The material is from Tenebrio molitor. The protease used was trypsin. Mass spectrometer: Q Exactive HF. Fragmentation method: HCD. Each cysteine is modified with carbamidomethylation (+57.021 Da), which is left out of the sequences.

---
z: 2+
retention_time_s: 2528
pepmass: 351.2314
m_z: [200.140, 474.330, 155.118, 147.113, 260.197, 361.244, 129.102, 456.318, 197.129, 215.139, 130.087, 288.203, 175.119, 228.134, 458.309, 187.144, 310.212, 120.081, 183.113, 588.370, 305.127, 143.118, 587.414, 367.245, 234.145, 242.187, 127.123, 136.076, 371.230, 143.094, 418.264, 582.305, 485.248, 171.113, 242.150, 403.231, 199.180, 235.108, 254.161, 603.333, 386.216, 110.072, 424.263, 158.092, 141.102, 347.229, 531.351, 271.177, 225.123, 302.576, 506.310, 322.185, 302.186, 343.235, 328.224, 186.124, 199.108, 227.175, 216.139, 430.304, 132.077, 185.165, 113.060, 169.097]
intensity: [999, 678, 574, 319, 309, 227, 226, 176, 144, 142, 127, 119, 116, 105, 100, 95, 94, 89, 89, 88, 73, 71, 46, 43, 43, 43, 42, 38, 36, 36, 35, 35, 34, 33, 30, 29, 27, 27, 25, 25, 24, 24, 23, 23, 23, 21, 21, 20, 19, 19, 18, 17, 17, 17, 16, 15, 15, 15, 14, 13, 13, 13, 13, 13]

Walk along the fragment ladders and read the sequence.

Precursor m/z 351.2314 at 2+ works out to 700.448 Da neutral mass.

y ladder as read from the C-terminus, with water plus a proton (19.018) as the base:
y1 147.113: +128.095 = K
y2 260.197: +113.084 = L/I
y3 361.244: +101.047 = T
y4 474.330: +113.086 = L/I
y5 531.351: +57.021 = G
The last y ion falls 170.10 short of MH+, which corresponds to maybe A + V, or G + L/I; order not shown

b ladder from the N-terminus, baseline proton = 1.007:
b2 171.113: +170.106 = maybe A + V, or G + L/I; order not shown
b3 228.134: +57.021 = G

These singly charged ions give only part of the sequence: [170.106]GLTLK. L stands for leucine or isoleucine, which have the same mass.

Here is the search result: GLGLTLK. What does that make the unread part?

GL weighs 170.106, for the gap of 170.106.
Total: 700.448 Da calculated, 700.448 Da from the precursor.

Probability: 0.95
Labelled peaks:
* 200.140 = a3
* 474.330 = y4
* 147.113 = y1
* 260.197 = y2
* 361.244 = y3
* 129.102 = y1-H2O
* 456.318 = y4-H2O
* 197.129 = LT-H2O internal
* 215.139 = LT internal
* 130.087 = y1-NH3
* 228.134 = b3
* 187.144 = LT-CO internal
* 310.212 = LTL-H2O internal
* 143.118 = a2
* 242.187 = y2-H2O
* 171.113 = b2
* 531.351 = y5
* 343.235 = y3-H2O
* 328.224 = LTL internal